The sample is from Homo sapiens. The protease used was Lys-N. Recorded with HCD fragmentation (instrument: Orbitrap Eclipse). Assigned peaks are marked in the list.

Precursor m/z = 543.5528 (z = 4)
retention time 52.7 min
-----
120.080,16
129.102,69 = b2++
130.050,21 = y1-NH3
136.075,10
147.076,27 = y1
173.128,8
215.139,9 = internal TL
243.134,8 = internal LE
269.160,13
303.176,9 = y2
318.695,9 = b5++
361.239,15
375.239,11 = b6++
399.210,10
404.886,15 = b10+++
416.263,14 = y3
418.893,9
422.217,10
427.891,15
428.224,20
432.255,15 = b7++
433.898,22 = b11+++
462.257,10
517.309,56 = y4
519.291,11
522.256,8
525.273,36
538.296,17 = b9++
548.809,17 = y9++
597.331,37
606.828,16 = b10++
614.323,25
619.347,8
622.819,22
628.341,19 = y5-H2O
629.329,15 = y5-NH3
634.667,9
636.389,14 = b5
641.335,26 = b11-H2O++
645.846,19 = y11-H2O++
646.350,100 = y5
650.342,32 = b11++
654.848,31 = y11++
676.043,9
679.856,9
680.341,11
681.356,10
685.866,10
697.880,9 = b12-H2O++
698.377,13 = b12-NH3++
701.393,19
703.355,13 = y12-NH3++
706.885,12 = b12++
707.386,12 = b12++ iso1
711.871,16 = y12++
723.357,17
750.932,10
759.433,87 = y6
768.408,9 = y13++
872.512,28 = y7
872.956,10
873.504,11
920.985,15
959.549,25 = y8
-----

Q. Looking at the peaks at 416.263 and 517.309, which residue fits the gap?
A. The difference is 101.046, which corresponds to threonine (T), residue mass 101.048.

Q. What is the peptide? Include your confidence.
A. KKHLEINPDHSIIETLRQ (99%)

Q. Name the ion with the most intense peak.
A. m/z 646.350 is due to y5, that is, the last 5 residues (ETLRQ), charge 1+.

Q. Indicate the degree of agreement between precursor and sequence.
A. m/z calculated: 543.5537. Resulting error: -1.7 ppm.

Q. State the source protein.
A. Heat shock protein HSP 90-alpha (HSP90AA1, P07900), residues 631 to 648.

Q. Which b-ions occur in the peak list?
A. b2, b5, b6, b7, b9, b10, b11 and b12.